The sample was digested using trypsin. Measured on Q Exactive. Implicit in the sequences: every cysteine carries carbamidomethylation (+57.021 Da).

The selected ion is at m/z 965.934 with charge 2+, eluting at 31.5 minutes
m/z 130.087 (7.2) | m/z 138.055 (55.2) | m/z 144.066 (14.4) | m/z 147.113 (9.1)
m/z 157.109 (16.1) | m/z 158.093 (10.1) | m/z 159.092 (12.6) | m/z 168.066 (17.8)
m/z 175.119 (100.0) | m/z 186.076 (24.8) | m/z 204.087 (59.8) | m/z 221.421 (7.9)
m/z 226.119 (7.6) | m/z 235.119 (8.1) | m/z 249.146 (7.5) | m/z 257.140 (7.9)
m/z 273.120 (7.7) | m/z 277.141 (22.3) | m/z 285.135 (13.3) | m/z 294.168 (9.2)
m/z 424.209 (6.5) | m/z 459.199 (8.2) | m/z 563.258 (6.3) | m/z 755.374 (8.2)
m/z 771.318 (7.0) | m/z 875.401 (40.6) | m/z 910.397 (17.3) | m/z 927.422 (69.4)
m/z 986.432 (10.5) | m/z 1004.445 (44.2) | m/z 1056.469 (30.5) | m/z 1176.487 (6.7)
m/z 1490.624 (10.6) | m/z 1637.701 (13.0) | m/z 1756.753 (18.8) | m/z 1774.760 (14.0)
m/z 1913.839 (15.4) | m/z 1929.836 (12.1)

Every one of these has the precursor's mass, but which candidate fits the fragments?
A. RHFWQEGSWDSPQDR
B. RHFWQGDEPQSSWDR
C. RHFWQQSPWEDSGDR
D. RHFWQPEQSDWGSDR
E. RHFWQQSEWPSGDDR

B, peptide RHFWQGDEPQSSWDR. The b and y ion matches total 8 for A, 13 for B, 8 for C, 8 for D and 8 for E.

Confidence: 99%
Explained peaks:
175.119 → y_1 +R
563.258 → y_4 +SWD
875.401 → y_7 +PQS
1004.445 → y_8 +E
1176.487 → y_10 +GD
1490.624 → y_12 +WQ
1637.701 → y_13 +F
1774.760 → y_14 +H
294.168 → b_2 +RH
755.374 → b_5 +FWQ
927.422 → b_7 +GD
1056.469 → b_8 +E
1756.753 → b_14
157.109 → y_1-H2O
158.093 → y_1-NH3
273.120 → y_2-NH3
459.199 → y_3-NH3
986.432 → y_8-H2O
277.141 → b_2-NH3
424.209 → b_3-NH3
910.397 → b_7-NH3
226.119 → PQ internal
257.140 → HF-CO internal
285.135 → HF internal
159.092 → immonium W